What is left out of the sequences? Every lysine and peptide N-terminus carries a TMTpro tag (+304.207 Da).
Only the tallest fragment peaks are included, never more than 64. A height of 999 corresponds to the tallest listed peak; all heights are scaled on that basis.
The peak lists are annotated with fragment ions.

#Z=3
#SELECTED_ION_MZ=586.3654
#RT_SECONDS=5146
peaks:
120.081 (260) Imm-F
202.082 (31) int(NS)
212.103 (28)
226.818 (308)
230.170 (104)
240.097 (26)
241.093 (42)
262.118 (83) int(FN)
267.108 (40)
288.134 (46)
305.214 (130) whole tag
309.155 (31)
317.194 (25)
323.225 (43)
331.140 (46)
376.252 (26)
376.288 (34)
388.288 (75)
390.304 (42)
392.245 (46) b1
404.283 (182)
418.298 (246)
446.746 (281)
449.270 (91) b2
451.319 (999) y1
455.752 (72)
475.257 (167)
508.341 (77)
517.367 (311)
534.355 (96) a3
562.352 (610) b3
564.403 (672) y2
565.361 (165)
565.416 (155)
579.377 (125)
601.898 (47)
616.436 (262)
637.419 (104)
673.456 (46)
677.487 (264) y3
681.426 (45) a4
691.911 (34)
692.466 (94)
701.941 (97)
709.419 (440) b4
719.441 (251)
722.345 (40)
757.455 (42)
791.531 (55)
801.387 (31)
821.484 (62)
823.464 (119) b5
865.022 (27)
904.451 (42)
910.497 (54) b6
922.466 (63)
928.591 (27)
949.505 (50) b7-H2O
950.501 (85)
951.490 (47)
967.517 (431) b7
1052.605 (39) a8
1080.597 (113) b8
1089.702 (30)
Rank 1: SGLFNSGLLLK [firm, 99%]
Chemical formula: C69[13C]14H139N15[15N]4O21; Explained intensity: 52%; Backbone bonds with an ion: 10 of 10; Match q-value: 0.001; From protein: Sugar ABC transporter, ATP-binding protein (rbsA, Q6MQM1); Residues: 356-366; Species: Bdellovibrio bacteriovorus

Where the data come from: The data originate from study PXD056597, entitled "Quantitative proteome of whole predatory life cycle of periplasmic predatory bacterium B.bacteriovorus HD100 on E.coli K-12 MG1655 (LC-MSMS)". Sample origin: Bdellovibrio bacteriovorus HD100. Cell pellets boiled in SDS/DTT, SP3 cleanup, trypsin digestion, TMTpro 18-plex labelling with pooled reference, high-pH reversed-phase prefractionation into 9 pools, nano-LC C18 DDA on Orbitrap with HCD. Sample conditions: strain: HD100 and K-12 MG1655; material: cell pellet; genotype: wild type; medium: Ca/HEPES buffer. Enzymatic digestion was performed using trypsin. The mass spectrometer used for acquisition was Orbitrap Fusion Lumos.